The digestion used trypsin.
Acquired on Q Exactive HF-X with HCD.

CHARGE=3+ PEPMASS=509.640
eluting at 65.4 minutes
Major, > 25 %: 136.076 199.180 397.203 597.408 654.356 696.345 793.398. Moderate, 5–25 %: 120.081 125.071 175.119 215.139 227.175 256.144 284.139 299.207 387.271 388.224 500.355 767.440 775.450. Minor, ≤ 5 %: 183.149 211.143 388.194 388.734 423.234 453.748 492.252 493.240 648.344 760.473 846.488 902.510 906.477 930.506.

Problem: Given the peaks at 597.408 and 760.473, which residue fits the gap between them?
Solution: The gap is 163.065, which matches tyrosine (Y), residue mass 163.063.

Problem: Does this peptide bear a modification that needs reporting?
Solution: No, nothing to report.

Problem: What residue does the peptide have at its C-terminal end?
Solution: Arginine [R].

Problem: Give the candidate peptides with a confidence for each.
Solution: RVVPSDLYPLVLR, confident

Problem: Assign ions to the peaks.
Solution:
m/z 136.076: imm. Y
m/z 175.119: y1
m/z 299.207: y5(2+)
m/z 387.271: y3
m/z 500.355: y4
m/z 597.408: y5
m/z 654.356: b6
m/z 760.473: y6
m/z 767.440: b7
m/z 902.510: a8
m/z 930.506: b8

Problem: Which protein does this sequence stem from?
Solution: Nucleolar and coiled-body phosphoprotein 1 (Nolc1, E9Q5C9), residues 8 to 20.

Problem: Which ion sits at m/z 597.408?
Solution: For m/z 597.408, the assignment is y5: the last 5 residues (PLVLR), charge 1+.